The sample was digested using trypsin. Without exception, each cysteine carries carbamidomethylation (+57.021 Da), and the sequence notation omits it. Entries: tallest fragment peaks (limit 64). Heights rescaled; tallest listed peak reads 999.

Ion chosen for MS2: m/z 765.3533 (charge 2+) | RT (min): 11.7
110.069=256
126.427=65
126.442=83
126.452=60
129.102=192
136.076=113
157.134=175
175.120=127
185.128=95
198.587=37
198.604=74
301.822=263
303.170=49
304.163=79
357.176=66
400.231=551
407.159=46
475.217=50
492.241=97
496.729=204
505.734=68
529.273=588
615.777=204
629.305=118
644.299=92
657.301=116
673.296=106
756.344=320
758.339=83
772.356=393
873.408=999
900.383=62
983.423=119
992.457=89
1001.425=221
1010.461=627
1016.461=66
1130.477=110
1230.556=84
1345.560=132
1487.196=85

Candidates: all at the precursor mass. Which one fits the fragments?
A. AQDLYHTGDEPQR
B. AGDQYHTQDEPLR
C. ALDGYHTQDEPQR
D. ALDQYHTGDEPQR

C, sequence ALDGYHTQDEPQR.

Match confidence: secure
Annotation:
ion	m/z
y_1 +R	175.120
y_3 +PQ	400.231
y_4 +E	529.273
y_5 +D	644.299
y_6 +Q	772.356
y_7 +T	873.408
y_8 +H	1010.461
y_8^2	505.734
y_10 +GY	1230.556
y_10^2	615.777
y_11 +D	1345.560
y_11^2	673.296
b_2 +AL	185.128
b_4 +DG	357.176
b_6 +YH	657.301
b_7 +T	758.339
b_9 +QD	1001.425
b_10 +E	1130.477
y_8-H2O	992.457
y_8-H2O^2	496.729
b_9-H2O	983.423
a_2	157.134
a_6	629.305
parent-H2O^2	756.344
imm H	110.069
imm Y	136.076